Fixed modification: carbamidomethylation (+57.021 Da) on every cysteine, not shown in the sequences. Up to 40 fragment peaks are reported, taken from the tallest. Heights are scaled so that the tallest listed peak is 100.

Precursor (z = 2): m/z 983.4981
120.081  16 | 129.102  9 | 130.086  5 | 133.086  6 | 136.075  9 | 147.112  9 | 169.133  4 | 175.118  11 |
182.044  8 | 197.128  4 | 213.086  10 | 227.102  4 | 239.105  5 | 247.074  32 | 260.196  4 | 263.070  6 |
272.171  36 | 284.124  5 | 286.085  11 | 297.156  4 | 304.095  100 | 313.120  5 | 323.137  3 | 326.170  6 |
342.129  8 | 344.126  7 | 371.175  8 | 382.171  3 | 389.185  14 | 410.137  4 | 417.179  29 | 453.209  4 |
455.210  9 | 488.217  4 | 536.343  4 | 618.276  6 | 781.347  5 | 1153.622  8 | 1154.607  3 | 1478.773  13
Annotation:
147.112,y1
260.196,y2
536.343,y4
1478.773,y12
247.074,b2
304.095,b3
417.179,b4
488.217,b5
129.102,y1-H2O
130.086,y1-NH3
286.085,b3-H2O
389.185,a4
213.086,PD internal
227.102,PE internal
284.124,APD internal
326.170,PDL internal
342.129,PED internal
455.210,DLPE internal
618.276,PEDLY internal
136.075,Imm-Y
Ranking:
1. [Formyl]-AM[Oxidation]GLAPDLPEDLYYLIK: fairly confident, 90%
Calculated mass: 1964.9805 Da
Matched intensity: 66%
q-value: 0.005
Source protein: Small ribosomal subunit protein uS15 (RpS13, Q962R6)
Residues: 77-93
Organism: Spodoptera frugiperda
Precursor neutral mass: 1964.982 Da
Order not shown by the fragments: A1-M2, P6-Y13, Y14-L15

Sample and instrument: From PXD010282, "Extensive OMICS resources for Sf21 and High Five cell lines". Organisms in this study: Spodoptera frugiperda and Trichoplusia ni. The sample: strain: Sf21; material: cells; extract: tryptic peptides, high pH reversed-phase prefractionated; method: MaxQuant Andromeda peak list, HCD FTMS. Digest: trypsin. These are deconvoluted peaks, so an ion of higher charge, the precursor included, can appear at its 1+ m/z.